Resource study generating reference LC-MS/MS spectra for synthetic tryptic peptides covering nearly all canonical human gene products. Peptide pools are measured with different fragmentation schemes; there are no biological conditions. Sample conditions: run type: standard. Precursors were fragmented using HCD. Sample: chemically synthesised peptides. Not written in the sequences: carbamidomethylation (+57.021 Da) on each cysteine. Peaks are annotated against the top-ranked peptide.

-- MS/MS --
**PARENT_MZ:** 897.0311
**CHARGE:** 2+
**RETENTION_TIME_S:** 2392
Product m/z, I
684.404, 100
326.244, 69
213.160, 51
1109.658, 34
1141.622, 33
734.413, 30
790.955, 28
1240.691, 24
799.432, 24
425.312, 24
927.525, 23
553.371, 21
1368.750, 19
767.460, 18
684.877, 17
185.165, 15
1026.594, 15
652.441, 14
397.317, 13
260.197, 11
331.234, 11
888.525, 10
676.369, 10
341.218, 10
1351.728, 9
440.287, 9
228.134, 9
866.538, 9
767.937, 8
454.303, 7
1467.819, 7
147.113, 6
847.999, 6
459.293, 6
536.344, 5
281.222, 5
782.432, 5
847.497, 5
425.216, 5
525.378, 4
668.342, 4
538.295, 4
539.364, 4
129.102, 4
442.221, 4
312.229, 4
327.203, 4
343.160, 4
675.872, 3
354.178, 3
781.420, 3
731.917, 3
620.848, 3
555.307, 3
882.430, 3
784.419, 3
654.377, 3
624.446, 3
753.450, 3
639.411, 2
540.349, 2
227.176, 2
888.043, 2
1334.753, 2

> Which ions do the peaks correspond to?
147.113 = y1 | 260.197 = y2 | 331.234 = y3 | 459.293 = y4 | 684.404 = y6 | 799.432 = y7 | 927.525 = y8 | 1026.594 = y9 | 1141.622 = y10 | 1240.691 = y11 | 620.848 = y11++ | 1368.750 = y12 | 684.877 = y12++ | 1467.819 = y13 | 734.413 = y13++ | 790.955 = y14++ | 847.497 = y15++ | 213.160 = b2 | 326.244 = b3 | 425.312 = b4 | 553.371 = b5 | 652.441 = b6 | 767.460 = b7 | 866.538 = b8 | 1109.658 = b10 | 731.917 = b13++ | 129.102 = y1-H2O | 781.420 = y7-H2O | 1351.728 = y12-NH3 | 675.872 = y12-H2O++ | 676.369 = y12-NH3++ | 536.344 = b5-NH3 | 185.165 = a2 | 397.317 = a4 | 525.378 = a5 | 624.446 = a6 | 888.525 = precursor-NH3++ | 227.176 = internal LL | 228.134 = internal VQ | 327.203 = internal VQV | 341.218 = internal LVQ | 343.160 = internal QVD | 354.178 = internal PQQ | 425.216 = internal PQQA | 440.287 = internal LVQV | 454.303 = internal LLVQ | 538.295 = internal PQQAL | 847.999 = y15++ iso1

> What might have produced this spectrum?
1. VLLVQVDVKDPQQALK - very strong, 99%

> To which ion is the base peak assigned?
m/z 684.404, ion y6, the last 6 residues (PQQALK), charge 1+.

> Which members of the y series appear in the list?
y1, y2, y3, y4, y6, y7, y8, y9, y10, y11, y12, y13, y14 and y15.